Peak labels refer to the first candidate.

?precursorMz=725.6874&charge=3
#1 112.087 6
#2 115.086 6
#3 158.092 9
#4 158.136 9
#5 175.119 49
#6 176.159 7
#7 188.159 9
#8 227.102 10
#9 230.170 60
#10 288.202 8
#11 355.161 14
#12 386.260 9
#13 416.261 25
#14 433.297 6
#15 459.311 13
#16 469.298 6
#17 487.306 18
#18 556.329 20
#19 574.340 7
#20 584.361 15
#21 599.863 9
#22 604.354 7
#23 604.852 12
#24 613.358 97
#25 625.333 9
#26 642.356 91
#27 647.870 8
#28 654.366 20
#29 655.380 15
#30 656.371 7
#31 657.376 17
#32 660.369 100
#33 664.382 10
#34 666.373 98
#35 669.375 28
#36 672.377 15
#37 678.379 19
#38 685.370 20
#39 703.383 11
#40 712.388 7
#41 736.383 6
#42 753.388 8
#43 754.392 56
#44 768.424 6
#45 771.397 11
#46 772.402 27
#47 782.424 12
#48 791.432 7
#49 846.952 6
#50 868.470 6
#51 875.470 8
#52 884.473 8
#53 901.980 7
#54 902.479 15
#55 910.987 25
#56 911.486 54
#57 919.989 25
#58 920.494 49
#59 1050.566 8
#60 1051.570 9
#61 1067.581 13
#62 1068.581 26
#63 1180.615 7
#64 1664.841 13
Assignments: [(112.087, "imm R-NH3"), (158.092, "y1-NH3"), (175.119, "y1"), (230.170, "tag ion"), (288.202, "y2"), (355.161, "internal PEQ"), (416.261, "y3"), (459.311, "a2"), (469.298, "b2-H2O"), (487.306, "b2"), (556.329, "b3-H3PO4"), (584.361, "internal PK[TMT6plex]E"), (604.354, "y8-H2O^2"), (613.358, "y8^2"), (625.333, "y5-NH3"), (642.356, "y5"), (647.870, "y9-H3PO4^2"), (685.370, "b4-H3PO4"), (712.388, "y10-H3PO4^2"), (753.388, "y6-H2O"), (771.397, "y6")]
Call: [Acetyl]-SK[TMT6plex]S[Phospho]ES[Phospho]PK[TMT6plex]EPEQLR [0.95]
Calculated monoisotopic mass: 2174.0427 Da
Precursor mass error: -1.1 ppm
Matched intensity: 38%
Bond coverage: 7 of 12
Neutral mass: 2174.040 Da
Order taken from the database: S1-K2, S3-S5, P6-K7, P9-E10

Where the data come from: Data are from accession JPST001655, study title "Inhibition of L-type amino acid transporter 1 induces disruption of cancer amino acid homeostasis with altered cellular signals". The sample was sourced from Homo sapiens. Sample conditions: material: biliary tract cancer cells; strain: KKU-100; time: 30 min; extract: Fe(III)-IMAC phosphopeptide enrichment. The sample was digested using trypsin. Acquired on Q Exactive.